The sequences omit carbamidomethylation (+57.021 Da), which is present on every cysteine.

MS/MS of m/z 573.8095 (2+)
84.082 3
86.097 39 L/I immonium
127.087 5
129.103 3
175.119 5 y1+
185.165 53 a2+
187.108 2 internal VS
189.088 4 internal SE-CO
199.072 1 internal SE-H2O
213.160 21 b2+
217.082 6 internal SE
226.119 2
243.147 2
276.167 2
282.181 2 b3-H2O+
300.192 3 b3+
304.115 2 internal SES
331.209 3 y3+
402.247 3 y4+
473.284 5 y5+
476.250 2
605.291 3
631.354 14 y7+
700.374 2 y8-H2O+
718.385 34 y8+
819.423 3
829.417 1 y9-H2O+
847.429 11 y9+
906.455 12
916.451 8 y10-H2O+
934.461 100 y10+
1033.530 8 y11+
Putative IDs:
- IVSESGTAAGVR (almost certain, 99%)
Modified residues: none
Error: +0.3 ppm
Measured neutral mass: 1145.604 Da

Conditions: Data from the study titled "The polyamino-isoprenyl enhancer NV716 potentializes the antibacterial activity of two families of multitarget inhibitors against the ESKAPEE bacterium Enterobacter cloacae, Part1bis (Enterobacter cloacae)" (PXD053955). Species sampled: Enterobacter cloacae. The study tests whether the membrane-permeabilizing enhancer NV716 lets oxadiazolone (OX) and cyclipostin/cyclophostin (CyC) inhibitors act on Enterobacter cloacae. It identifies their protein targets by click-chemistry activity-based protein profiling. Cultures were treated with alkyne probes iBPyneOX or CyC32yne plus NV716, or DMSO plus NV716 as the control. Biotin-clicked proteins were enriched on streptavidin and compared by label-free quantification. Sample details: strain: ATCC 23355; material: cell lysate; extract: streptavidin enrichment of click-labelled proteins. Protein cleavage by trypsin. Mass spectrometer: Q Exactive Plus. The peak lists were processed by MaxQuant, which moves fragments of known charge to their 1+ m/z.